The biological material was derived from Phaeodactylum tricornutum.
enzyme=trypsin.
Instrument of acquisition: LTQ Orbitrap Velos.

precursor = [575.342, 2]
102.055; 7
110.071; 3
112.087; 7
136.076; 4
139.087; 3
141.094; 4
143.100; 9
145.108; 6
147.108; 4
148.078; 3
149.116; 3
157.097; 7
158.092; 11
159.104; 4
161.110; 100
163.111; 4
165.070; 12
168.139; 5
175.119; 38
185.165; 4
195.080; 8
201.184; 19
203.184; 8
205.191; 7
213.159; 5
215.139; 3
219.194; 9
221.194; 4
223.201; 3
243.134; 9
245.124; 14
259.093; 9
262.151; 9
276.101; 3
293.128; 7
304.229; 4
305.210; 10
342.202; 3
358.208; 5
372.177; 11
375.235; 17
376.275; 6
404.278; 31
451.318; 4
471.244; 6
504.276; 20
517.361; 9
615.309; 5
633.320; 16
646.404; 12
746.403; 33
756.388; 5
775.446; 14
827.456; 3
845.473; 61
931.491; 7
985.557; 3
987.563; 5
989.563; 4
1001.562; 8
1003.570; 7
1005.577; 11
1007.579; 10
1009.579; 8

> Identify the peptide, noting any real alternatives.
(itraq8)-VIQ(deam)EISR
Estimated probability: 99%

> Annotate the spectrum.
175.119 -> y1; 746.403 -> y6; 404.278 -> b1; 504.276 -> y4; 375.235 -> y3; 633.320 -> y5; 245.124 -> y2-NH3; 775.446 -> b4; 646.404 -> b3; 158.092 -> y1-NH3; 372.177 -> int IQ(deam)E; 305.210 -> tag ion; 262.151 -> y2; 517.361 -> b2; 102.055 -> imm. E; 112.087 -> imm. R-NH3; 615.309 -> y5-H2O; 358.208 -> y3-NH3

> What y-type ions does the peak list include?
y1, y2, y3, y4, y5 and y6.

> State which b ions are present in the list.
b1, b2, b3 and b4.

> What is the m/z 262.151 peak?
For m/z 262.151, the assignment is y2: the last 2 residues (SR), charge 1+.